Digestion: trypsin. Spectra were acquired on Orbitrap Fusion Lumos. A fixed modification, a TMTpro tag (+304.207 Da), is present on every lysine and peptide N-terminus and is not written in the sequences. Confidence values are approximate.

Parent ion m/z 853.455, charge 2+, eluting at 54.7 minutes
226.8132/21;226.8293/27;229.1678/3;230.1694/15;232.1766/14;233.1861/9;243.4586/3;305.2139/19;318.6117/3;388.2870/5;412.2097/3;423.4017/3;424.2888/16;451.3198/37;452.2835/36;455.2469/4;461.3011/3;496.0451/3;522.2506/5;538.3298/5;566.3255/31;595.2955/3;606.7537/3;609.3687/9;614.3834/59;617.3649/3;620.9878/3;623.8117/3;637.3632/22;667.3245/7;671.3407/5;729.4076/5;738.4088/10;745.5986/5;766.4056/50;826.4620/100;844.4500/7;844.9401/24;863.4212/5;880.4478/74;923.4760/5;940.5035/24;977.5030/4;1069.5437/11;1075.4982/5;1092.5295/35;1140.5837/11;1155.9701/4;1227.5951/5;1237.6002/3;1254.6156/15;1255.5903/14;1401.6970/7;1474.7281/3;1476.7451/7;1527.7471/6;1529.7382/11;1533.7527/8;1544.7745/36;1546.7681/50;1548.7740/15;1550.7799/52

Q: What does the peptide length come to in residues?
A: It contains 9 residues.

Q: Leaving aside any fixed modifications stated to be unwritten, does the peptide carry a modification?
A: None to report.

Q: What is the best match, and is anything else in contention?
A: FNAENPDYK
Match probability: 99%

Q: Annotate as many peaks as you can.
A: 451.32 -> y1; 614.38 -> y2; 729.41 -> y3; 826.46 -> y4; 940.50 -> y5; 1069.54 -> y6; 1140.58 -> y7; 452.28 -> b1; 566.33 -> b2; 637.36 -> b3; 766.41 -> b4; 880.45 -> b5; 977.50 -> b6; 1092.53 -> b7; 1255.59 -> b8; 923.48 -> y5-NH3; 863.42 -> b5-NH3; 1075.50 -> b7-NH3; 424.29 -> a1; 538.33 -> a2; 609.37 -> a3; 738.41 -> a4; 1227.60 -> a8; 844.45 -> p-H2O(2+); 844.94 -> p-NH3(2+); 305.21 -> intact tag

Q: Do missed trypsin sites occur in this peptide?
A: Missed sites: 0.

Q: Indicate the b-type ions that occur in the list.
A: b1, b2, b3, b4, b5, b6, b7 and b8.

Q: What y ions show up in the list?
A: y1, y2, y3, y4, y5, y6 and y7.

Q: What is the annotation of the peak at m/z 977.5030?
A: The peak at m/z 977.5030 belongs to b6, i.e. the first 6 residues (FNAENP), charge 1+.